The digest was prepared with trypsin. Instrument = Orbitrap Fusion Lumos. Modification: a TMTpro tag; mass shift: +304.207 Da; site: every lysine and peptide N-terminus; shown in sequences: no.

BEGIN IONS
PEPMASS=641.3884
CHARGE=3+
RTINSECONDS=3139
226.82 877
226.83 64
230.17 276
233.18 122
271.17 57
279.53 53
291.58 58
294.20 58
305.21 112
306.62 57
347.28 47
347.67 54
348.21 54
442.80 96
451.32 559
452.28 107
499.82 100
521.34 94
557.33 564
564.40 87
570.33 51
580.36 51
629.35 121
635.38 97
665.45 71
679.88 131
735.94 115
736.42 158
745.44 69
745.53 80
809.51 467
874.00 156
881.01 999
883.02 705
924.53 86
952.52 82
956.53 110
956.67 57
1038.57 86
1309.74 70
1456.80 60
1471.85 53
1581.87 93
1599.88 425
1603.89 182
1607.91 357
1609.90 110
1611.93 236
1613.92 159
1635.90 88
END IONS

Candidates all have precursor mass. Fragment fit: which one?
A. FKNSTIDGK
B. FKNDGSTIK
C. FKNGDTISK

Option B, FKNDGSTIK. For the b and y ions, the match counts are 9 for A, 15 for B and 9 for C.

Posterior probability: 0.99
Ions assigned: 451.32 [y_1 +K], 564.40 [y_2 +I], 665.45 [y_3 +T], 809.51 [y_5 +GS], 924.53 [y_6 +D], 1038.57 [y_7 +N], 735.94 [y_8²⁺ +K], 452.28 [b_1 +F], 442.80 [b_2²⁺ +K], 499.82 [b_3²⁺ +N], 557.33 [b_4²⁺ +D], 629.35 [b_6²⁺ +GS], 679.88 [b_7²⁺ +T], 1471.85 [b_8 +I], 736.42 [b_8²⁺], 635.38 [precursor-H2O³⁺], 305.21 [tag ion]